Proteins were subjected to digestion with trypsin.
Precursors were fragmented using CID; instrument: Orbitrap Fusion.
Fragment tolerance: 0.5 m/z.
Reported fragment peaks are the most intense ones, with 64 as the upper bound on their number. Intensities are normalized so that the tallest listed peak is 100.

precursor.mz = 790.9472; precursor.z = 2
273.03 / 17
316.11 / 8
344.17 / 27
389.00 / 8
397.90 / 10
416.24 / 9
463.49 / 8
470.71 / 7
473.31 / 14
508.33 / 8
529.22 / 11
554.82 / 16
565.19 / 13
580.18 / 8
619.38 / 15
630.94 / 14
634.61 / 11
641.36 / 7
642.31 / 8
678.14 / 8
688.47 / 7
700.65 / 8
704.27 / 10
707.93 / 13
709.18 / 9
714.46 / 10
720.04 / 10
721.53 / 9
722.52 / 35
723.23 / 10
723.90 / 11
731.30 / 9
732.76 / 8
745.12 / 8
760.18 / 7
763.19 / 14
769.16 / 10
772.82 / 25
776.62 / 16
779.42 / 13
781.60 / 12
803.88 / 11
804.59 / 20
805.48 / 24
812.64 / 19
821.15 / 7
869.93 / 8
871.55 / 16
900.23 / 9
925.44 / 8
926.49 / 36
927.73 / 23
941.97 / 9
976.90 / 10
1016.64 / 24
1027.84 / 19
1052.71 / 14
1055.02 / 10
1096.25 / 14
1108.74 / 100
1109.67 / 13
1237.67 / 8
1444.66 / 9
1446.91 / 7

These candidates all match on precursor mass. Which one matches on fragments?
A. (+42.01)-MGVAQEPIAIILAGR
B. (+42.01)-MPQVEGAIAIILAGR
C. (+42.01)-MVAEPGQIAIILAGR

C. Number of matched b and y ions: 5 for A, 5 for B and 12 for C.

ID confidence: 98%
Fragment annotation: 273.03 b2 | 316.11 a3 | 344.17 b3 | 416.24 y4 | 473.31 b4 | 529.22 y5 | 554.82 y11++ | 619.38 y12++ | 642.31 y6 | 1052.71 b10 | 1108.74 y11 | 1109.67 y11 iso1 | 1237.67 y12